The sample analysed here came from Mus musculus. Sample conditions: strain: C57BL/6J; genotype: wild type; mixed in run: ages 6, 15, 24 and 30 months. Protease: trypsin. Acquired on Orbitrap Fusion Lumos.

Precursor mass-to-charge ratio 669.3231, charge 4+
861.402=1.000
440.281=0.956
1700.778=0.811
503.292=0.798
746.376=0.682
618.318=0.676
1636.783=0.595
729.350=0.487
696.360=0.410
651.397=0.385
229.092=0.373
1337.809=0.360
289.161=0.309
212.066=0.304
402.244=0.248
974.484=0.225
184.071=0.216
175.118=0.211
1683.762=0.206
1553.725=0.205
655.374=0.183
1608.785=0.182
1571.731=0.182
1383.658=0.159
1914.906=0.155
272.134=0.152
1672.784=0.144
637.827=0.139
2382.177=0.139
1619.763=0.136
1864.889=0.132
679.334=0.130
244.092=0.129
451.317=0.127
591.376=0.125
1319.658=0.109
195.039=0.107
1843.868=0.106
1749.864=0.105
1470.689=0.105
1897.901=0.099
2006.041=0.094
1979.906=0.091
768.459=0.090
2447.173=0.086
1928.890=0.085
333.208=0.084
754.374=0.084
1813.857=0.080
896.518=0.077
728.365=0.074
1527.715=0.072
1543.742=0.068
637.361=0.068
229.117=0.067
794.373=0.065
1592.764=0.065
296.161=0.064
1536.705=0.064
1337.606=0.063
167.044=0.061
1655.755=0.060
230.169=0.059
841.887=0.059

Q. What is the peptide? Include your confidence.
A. [TMTpro]-NNYATM[Oxidation]RPDSTEIDQDTINR
Certainty: 99%
Close rivals: n/a

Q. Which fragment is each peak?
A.
ion	m/z
y7	861.402
b12	1700.778
y4	503.292
y6	746.376
y5	618.318
b12-CH4SO	1636.783
y6-NH3	729.350
b3	696.360
y2	289.161
y3	402.244
y8	974.484
y1	175.118
b12-NH3	1683.762
b11-H2O	1553.725
b11	1571.731
b9	1383.658
y17-CH4SO	1914.906
y2-NH3	272.134
a12	1672.784
b14-CH4SO	1864.889
b3-NH3	679.334
internal DQ	244.092
b9-CH4SO	1319.658
y16-CH4SO	1843.868
b13-CH4SO	1749.864
b10	1470.689
b14	1928.890
b13	1813.857
y6-H2O	728.365
a11	1543.742
internal ID	229.117
b12-H2O^2+	841.887

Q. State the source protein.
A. Collagen alpha-2(VI) chain (Col6a2, Q02788), residues 229 to 248.